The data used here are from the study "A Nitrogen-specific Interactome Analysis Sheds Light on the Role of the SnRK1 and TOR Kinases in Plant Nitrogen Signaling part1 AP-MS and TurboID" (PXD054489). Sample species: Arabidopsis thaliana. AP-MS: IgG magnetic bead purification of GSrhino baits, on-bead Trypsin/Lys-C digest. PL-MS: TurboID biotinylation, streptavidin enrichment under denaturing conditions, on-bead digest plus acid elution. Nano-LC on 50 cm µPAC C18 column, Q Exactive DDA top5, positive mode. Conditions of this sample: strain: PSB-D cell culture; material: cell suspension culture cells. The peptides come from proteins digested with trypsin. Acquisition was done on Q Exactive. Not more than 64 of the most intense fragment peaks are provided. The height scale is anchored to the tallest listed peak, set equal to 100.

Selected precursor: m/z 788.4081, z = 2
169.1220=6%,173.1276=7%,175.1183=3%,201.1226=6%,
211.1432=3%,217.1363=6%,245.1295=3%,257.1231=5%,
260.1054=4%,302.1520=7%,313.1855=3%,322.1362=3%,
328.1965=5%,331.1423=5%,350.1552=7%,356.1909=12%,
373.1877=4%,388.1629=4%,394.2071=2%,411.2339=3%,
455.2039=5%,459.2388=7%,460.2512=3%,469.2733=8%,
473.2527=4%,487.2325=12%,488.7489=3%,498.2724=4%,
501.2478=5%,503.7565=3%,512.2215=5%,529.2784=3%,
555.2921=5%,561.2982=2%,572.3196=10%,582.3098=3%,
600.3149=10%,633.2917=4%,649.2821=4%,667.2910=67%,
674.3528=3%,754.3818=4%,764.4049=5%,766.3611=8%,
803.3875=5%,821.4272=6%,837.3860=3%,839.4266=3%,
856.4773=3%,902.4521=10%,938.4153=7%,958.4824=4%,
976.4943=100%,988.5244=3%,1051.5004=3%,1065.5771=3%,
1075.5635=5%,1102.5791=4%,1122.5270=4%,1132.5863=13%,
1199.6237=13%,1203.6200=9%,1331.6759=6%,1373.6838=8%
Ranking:
- IMGAAGVPLVPGYHGH: 99%
Modifications: none
Calculated mass: 1574.8028 Da
Precursor mass error: -0.7 ppm
Explained intensity: 60%
Precursor neutral mass: 1574.802 Da
Order taken from the database: I1-M2, P8-L9, P11-Y13, H14-H16
Peaks accounted for:
* 350.16 = y3
* 667.29 = y6
* 766.36 = y7
* 976.49 = y9
* 488.75 = y9^2+
* 1075.56 = y10
* 1132.59 = y11
* 1203.62 = y12
* 1331.68 = y14
* 245.13 = b2
* 302.15 = b3
* 373.19 = b4
* 501.25 = b6
* 600.31 = b7
* 582.31 = b7-H2O
* 217.14 = a2
* 473.25 = a6
* 572.32 = a7
* 211.14 = internal PL
* 257.12 = internal GAAG
* 260.11 = internal MGA
* 331.14 = internal MGAA
* 455.20 = internal PGYH
* 512.22 = internal PGYHG